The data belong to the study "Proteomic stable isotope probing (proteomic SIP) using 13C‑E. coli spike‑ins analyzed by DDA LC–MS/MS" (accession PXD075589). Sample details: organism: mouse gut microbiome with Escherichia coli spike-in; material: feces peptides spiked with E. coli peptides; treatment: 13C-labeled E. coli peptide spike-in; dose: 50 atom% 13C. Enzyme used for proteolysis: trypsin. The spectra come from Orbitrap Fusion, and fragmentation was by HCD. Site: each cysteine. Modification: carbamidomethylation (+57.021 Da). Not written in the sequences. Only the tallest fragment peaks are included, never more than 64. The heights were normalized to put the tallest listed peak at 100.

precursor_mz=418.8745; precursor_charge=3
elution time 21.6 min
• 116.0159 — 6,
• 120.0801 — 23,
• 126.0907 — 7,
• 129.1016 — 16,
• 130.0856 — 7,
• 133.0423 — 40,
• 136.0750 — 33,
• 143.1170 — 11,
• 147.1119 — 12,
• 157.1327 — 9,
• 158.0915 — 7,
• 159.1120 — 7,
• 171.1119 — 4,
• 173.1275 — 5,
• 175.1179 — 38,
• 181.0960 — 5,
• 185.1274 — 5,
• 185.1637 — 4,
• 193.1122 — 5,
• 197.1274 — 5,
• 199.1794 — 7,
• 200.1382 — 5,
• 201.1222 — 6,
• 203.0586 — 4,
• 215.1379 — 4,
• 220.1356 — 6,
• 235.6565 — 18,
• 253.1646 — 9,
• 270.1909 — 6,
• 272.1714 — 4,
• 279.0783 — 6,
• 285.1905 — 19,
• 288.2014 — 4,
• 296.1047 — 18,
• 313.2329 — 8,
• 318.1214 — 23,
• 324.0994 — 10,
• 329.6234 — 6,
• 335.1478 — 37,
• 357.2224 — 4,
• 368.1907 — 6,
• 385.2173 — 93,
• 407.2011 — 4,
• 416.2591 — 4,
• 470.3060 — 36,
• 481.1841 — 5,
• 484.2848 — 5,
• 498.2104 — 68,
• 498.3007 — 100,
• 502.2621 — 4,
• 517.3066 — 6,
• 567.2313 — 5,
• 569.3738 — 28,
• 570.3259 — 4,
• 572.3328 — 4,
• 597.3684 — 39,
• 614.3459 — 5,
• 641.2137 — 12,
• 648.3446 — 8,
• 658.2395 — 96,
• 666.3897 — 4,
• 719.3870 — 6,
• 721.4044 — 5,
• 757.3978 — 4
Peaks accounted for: imm C(cam) at 133.0423 | imm Y at 136.0750 | y1-NH3 at 158.0915 | y1 at 175.1179 | b3++ at 193.1122 | b2-NH3 at 253.1646 | b2 at 270.1909 | internal-CY-CO at 296.1047 | y2-NH3 at 318.1214 | internal-CY at 324.0994 | y4++ at 329.6234 | y2 at 335.1478 | a3 at 357.2224 | b3-NH3 at 368.1907 | b3 at 385.2173 | a4 at 470.3060 | y3-NH3 at 481.1841 | internal-RDLV at 484.2848 | y3 at 498.2104 | b4 at 498.3007 | a5 at 569.3738 | b5 at 597.3684 | y4-NH3 at 641.2137 | y4 at 658.2395 | b6 at 757.3978
Call: LRDLVCYCR
Certainty: 99%
Calculated monoisotopic mass: 1253.6009 Da; Precursor neutral mass: 1253.602 Da